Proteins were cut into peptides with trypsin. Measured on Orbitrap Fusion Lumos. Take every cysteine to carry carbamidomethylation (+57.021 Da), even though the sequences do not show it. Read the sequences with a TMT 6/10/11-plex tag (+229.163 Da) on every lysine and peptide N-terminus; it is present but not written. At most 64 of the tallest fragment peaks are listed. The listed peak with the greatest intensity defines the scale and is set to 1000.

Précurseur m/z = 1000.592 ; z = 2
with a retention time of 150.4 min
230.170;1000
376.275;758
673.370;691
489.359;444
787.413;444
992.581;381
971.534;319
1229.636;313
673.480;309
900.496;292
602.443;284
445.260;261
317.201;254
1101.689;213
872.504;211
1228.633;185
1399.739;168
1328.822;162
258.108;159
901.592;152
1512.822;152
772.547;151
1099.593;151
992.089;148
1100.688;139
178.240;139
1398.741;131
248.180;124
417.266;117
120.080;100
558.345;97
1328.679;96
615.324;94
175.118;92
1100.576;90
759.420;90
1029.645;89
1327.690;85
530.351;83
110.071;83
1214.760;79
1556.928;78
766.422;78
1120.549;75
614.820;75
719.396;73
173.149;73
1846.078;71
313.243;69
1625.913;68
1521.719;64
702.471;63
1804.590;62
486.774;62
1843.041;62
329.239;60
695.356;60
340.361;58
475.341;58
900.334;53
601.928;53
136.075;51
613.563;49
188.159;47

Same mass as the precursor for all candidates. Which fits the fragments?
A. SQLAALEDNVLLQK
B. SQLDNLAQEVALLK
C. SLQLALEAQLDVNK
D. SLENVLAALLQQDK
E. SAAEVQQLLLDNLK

B, SQLDNLAQEVALLK.

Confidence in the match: 99%
Matched peaks:
230.170  cleaved tag
258.108  int. QE
317.201  b1
376.275  y1
417.266  a2
445.260  b2
489.359  y2
530.351  a3
558.345  b3
602.443  y3
673.370  b4
673.480  y4
759.420  a5
772.547  y5
787.413  b5
872.504  a6
900.496  b6
901.592  y6
971.534  b7
1029.645  y7
1099.593  b8
1100.688  y8
1228.633  b9
1398.741  b11
1399.739  b11 13C